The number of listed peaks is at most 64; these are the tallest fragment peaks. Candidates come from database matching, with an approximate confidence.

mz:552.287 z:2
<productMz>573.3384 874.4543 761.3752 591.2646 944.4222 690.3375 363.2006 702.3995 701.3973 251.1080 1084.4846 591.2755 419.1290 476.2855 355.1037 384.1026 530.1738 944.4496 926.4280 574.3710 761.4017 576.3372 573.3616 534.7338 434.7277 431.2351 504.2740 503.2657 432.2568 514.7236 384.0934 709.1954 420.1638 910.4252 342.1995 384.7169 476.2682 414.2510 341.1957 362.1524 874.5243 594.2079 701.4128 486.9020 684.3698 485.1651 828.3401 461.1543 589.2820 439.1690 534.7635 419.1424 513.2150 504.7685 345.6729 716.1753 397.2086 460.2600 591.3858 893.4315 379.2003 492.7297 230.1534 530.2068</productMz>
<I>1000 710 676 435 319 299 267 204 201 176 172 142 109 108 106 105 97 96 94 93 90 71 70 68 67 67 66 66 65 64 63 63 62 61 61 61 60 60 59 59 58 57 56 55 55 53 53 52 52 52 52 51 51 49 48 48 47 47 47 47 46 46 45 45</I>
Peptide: TQLAVC(cam)QQR
ID confidence: secure, 99%
Mods: carbamidomethylation on C6; Matched intensity: 29%; Backbone bonds with an ion: 5 of 8; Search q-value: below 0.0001; Precursor neutral mass: 1102.559 Da; Order not shown by the fragments: T1-Q2, Q7-R9
Fragment annotation: y5++ at 345.6729, b4-NH3 at 397.2086, y3 at 431.2351, y4 at 591.2646, y5 at 690.3375, y6 at 761.3752, y7 at 874.4543

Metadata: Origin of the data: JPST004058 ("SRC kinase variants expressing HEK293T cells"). Origin (species): Homo sapiens. Enzyme used for proteolysis: trypsin.